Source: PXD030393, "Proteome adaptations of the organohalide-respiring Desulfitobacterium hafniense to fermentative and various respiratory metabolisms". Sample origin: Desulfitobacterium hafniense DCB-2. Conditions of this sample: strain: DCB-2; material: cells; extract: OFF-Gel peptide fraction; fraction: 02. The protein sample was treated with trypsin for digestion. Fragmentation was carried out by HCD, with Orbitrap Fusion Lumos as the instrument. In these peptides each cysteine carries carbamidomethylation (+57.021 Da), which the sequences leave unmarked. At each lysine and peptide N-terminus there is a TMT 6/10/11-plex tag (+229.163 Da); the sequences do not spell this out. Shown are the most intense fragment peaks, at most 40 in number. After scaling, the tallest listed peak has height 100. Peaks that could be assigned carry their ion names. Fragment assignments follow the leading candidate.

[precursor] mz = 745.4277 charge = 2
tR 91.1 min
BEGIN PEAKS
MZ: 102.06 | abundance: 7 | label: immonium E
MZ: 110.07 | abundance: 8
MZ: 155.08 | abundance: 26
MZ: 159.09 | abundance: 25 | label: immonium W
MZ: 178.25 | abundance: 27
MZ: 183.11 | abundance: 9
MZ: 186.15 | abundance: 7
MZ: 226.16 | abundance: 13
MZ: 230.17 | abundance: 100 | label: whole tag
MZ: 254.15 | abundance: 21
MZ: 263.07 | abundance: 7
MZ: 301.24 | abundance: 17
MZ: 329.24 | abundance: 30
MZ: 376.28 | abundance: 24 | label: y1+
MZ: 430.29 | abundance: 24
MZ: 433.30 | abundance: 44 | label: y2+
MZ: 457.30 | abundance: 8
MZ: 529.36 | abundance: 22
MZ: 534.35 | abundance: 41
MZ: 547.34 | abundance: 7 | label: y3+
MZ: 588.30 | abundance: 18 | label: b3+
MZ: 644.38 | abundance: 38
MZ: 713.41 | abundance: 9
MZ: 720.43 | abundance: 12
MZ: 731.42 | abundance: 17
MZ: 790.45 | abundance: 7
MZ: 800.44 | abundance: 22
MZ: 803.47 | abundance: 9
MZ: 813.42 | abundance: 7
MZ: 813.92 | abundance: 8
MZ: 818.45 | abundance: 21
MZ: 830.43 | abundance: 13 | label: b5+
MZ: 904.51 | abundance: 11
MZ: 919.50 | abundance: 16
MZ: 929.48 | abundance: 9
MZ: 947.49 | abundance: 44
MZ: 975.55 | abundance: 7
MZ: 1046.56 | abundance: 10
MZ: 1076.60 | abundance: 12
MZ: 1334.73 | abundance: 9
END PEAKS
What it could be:
* WGDIEINGK	99%
Modifications: only the fixed ones; Chemical formula: C62[13C]8H110N14[15N]2O19; Precursor mass error: +4.4 ppm; Matched intensity: 31%; Bond coverage: 5 of 8; Observed mass: 1488.841 Da; Residues whose order the peaks leave open: W1-D3, I4-E5